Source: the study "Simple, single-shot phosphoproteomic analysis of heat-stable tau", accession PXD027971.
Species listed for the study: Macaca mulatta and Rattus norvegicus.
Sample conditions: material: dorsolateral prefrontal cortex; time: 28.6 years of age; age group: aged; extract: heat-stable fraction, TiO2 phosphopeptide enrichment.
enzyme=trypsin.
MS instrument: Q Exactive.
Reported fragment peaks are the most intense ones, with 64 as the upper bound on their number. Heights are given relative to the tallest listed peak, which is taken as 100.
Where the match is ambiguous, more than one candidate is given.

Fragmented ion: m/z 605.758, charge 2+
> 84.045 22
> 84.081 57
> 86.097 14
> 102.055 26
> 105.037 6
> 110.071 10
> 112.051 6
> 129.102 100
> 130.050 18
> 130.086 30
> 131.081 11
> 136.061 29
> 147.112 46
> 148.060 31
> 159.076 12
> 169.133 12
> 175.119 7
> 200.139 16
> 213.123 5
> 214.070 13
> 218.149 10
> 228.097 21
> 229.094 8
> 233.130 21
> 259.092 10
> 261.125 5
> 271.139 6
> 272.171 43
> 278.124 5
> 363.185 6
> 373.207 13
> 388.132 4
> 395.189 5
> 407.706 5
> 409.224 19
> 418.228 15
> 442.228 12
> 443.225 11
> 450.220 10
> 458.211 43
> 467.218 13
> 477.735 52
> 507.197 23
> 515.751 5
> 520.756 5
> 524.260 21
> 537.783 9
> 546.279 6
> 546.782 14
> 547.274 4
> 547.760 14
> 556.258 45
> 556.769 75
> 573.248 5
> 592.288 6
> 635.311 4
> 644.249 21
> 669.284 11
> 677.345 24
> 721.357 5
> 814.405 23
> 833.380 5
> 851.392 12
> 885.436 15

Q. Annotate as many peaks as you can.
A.
Imm-E-H2O	84.045
Imm-K-NH3	84.081
Imm-L/I	86.097
Imm-E	102.055
Imm-H	110.071
y1-H2O	129.102
y1-NH3	130.086
a2	131.081
y1	147.112
b2	159.076
b3-H3PO4	228.097
y3	363.185
y7++	407.706
y8++	443.225
y4	450.220
y9-H3PO4++	477.735
y5-NH3	546.279
precursor-H3PO4++	556.769
y6	677.345
y7	814.405
y8	885.436

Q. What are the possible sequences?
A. SAS(ph)AHNLSSEK
Assignment confidence: very likely
Lower-ranked matches: -

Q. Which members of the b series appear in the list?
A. b2.

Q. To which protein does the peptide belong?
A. Metabotropic glycine receptor (Gpr158, D4A6L0, Rattus norvegicus), residues 879 to 889; it is shared, with other genes numbering 2.

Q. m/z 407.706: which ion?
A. The peak at m/z 407.706 is y7++: the last 7 residues (HNLSSEK), charge 2+.

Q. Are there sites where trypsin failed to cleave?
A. No, none.